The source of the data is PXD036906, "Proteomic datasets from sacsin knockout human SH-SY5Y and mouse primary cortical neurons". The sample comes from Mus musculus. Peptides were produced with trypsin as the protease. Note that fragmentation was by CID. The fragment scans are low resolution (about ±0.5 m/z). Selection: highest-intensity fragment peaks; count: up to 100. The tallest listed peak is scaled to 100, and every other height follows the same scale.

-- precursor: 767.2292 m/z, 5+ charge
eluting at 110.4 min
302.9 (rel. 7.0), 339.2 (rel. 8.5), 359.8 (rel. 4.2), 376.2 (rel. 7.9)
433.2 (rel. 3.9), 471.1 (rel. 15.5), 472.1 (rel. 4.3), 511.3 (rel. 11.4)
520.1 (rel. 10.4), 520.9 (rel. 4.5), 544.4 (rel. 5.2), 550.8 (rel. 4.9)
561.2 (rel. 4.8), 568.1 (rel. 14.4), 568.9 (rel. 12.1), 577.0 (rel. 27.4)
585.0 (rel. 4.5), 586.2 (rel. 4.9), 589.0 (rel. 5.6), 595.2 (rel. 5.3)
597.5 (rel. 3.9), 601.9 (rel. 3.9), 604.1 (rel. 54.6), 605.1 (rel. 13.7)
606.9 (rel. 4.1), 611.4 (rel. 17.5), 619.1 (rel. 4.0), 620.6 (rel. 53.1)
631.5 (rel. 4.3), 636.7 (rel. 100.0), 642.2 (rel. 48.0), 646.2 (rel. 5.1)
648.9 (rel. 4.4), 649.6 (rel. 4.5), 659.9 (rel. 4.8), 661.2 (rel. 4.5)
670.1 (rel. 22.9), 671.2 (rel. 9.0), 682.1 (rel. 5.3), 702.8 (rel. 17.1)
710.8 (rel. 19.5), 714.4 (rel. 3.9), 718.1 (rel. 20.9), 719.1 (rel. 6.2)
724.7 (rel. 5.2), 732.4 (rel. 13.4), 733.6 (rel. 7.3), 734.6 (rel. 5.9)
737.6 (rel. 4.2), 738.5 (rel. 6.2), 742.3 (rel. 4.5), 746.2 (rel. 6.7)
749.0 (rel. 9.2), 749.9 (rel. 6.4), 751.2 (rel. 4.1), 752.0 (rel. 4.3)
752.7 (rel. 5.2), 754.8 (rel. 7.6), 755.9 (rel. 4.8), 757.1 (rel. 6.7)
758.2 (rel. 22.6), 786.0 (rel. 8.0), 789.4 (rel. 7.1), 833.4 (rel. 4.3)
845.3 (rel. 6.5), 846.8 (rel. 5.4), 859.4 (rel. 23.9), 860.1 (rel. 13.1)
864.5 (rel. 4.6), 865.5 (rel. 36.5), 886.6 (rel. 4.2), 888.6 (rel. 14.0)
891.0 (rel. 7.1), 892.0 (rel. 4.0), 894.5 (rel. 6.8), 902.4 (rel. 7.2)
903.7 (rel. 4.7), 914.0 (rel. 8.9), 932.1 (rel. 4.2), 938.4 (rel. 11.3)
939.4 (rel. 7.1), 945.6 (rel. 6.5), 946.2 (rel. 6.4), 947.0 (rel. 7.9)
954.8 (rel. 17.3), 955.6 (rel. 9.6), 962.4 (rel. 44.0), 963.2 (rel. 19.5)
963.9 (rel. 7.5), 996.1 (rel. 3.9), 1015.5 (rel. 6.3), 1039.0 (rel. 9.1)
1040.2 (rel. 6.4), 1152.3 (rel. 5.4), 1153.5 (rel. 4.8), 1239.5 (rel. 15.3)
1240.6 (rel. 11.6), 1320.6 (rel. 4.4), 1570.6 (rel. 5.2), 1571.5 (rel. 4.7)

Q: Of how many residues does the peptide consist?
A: 32 amino acid residues.

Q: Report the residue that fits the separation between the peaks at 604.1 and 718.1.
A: The match is asparagine (N): gap 114.0, residue mass 114.0.

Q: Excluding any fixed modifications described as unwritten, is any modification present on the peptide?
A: Yes, the following: a TMT 6/10/11-plex tag on the N-terminus and a TMT 6/10/11-plex tag on K32.

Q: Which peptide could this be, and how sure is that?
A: [TMT6plex]-LQPPSGTELSPFSPIQPPAAITQVMLLANPMK[TMT6plex]
Match confidence: 99%
Not ruled out: -

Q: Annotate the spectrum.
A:
ion	m/z
y1	376.2
y3	604.1
y4	718.1
y5	789.4
y6	902.4
y7	1015.5
y14++	865.5
y15++	914.0
y16++	962.4
b2	471.1
b3	568.1
b8++	520.1
b10	1239.5
b13	1570.6
b13++	786.0
b16++	954.8
b2 13C	472.1
y3 13C	605.1
y4 13C	719.1
b10 13C	1240.6
b13 13C	1571.5

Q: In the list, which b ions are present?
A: b2, b3, b8, b10, b13 and b16.